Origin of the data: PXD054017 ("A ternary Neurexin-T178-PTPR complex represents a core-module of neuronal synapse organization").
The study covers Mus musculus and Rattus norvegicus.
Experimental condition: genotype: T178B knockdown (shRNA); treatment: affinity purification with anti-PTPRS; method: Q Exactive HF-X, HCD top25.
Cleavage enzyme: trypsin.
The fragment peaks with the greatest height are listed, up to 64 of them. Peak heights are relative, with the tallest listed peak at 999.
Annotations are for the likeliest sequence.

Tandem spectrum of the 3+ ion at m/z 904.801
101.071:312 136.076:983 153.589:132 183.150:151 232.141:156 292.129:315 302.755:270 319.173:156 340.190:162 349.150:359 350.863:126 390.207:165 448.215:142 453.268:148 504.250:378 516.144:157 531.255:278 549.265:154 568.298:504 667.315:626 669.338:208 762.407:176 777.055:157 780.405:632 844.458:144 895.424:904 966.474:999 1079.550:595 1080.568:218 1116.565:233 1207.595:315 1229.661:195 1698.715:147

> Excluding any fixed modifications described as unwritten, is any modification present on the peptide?
No reportable modification.

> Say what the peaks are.
y(9): 966.474
imm Y: 136.076
y(8): 895.424
y(7): 780.405
y(6): 667.315
y(10): 1079.550
internal-PLEID: 568.298
y(5): 504.250
b(3): 349.150
y(11): 1207.595
internal-YQ: 292.129
imm Q: 101.071
b(5)-H2O: 531.255
b(10): 1116.565
b(11): 1229.661
y(4): 390.207
y(3): 319.173
y(2): 232.141
b(5): 549.265
internal-PLEI: 453.268
b(4): 448.215

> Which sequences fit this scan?
YGQVTPLEIDILYQLADLYNASGR
Confidence: near certain
Could also be: none close

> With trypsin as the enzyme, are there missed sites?
The peptide contains none.

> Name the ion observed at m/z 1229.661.
m/z 1229.661, ion b(11), the first 11 residues (YGQVTPLEIDI), charge 1+.